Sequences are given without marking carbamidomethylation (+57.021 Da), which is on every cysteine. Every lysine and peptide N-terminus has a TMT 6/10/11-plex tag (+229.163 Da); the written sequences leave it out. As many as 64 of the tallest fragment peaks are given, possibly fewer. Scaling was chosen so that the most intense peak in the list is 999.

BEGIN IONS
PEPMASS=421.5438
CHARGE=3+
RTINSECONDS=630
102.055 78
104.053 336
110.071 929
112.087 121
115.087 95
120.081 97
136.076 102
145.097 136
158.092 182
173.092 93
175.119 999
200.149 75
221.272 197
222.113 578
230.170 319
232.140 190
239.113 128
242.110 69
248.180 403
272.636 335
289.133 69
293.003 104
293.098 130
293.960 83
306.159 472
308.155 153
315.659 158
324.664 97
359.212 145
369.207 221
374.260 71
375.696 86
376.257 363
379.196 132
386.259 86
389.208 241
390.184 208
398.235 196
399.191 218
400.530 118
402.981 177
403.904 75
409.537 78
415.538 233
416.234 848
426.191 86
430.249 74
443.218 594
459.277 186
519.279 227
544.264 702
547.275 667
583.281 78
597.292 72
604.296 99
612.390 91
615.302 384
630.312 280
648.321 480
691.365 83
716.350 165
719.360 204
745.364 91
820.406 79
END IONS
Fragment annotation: 175.119 y1+; 306.159 y2+; 443.218 y3+; 222.113 y3++; 544.264 y4+; 272.636 y4++; 615.302 y5+; 308.155 y5++; 716.350 y6+; 359.212 b1+; 416.234 b2+; 547.275 b3+; 648.321 b4+; 719.360 b5+; 820.406 b6+; 158.092 y1-NH3+; 289.133 y2-NH3+; 426.191 y3-NH3+; 597.292 y5-H2O+; 630.312 b4-H2O+; 519.279 a3+; 691.365 a5+; 415.538 precursor-H2O+++; 145.097 internal TA-CO; 173.092 internal TA; 239.113 internal TH; 102.055 Imm-E; 104.053 Imm-M; 110.071 Imm-H; 112.087 Imm-R-NH3; 230.170 intact tag
Matches: {"EGMTATHMR": "secure, 99%"}
Chemical formula: C48[13C]4H88N15[15N]O16S2
Monoisotopic mass: 1261.6110 Da
Mass error: -1.1 ppm
Intensity explained: 68%
Bonds covered: 8 of 8
Organism: Oceanidesulfovibrio marinus
Order taken from the database: none

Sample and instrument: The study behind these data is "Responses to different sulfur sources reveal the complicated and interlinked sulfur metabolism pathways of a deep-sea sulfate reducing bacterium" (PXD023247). Sample from Oceanidesulfovibrio marinus. Recorded for this sample: run type: fraction series; strain: CS1; material: cells. Proteins were digested with trypsin. For these measurements the instrument was Q Exactive Plus and fragmentation was done by HCD.